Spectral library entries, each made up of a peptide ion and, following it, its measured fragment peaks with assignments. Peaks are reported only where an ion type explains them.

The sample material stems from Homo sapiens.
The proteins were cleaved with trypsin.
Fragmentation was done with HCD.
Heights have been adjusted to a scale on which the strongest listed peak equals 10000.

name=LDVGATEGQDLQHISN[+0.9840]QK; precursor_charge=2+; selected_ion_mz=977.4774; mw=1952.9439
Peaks
129.102(1447) y1-H2O
147.112(1163) y1
229.118(2352) b2
257.160(4741) y2-H2O
258.144(8115) y2-NH3
272.124(1799) int. DVG
275.171(10000) y2
343.161(1887) int. DVGA
357.176(1647) int. QDL
390.197(4155) y3
453.208(1658) int. HISN[+0.9840]
456.244(1790) b5
477.229(6768) y4
539.284(1093) b6-H2O
590.314(2438) y5
668.325(1052) b7-H2O
727.371(4009) y6
749.858(1561) y13^2
813.890(2483) y15^2
855.422(1592) y7
863.421(3330) y16^2
986.437(979) b10
1083.532(2063) y9
1268.619(5269) y11
1364.642(2318) b13
1397.666(2410) y12
1477.725(1951) b14
1498.711(3176) y13
1679.783(4019) b16
Confidence: 0.99